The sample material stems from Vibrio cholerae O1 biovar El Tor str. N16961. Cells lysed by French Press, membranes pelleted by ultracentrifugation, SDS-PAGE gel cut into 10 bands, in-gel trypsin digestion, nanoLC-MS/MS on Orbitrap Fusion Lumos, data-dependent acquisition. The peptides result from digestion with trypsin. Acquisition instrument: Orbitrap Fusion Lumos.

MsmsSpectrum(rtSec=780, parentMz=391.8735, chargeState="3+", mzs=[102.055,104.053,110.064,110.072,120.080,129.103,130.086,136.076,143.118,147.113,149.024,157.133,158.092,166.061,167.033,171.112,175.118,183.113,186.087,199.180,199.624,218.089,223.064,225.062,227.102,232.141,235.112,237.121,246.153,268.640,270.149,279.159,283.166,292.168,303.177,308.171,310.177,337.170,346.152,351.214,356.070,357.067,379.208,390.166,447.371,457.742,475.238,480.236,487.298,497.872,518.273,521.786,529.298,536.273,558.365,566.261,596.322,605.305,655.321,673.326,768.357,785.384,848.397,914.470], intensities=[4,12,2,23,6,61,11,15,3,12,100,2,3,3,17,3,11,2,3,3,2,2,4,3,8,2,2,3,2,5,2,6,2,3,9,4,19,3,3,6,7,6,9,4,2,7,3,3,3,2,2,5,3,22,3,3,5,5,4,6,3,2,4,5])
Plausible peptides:
  MKAGIHPEYK (near certain, 99%)
Modified residues: none
Chemical formula: C53H84N14O14S
Theoretical neutral mass: 1172.6012 Da
Precursor error: -2.2 ppm
Bonds covered: 6 of 9
Protein: Large ribosomal subunit protein bL31 (rpmE, Q9KNQ2)
Species: Vibrio cholerae
Measured neutral mass: 1172.599 Da
Order not shown by the fragments: A3-I5, P7-E8
Fragment assignments: y1-18 at 129.103, Imm-H at 110.072, y4 at 536.273, y2 at 310.177, Imm-Y at 136.076, y1 at 147.113, Imm-M at 104.053, y1-17 at 130.086, int(AGIH) at 379.208, y8^2+ at 457.742, y5 at 673.326, y8 at 914.470, y4^2+ at 268.640, y9^2+ at 521.786, Imm-E at 102.055, y5-18 at 655.321, int(GIH) at 308.171, int(PEY) at 390.166, y2-18 at 292.168, y5^2+ at 337.170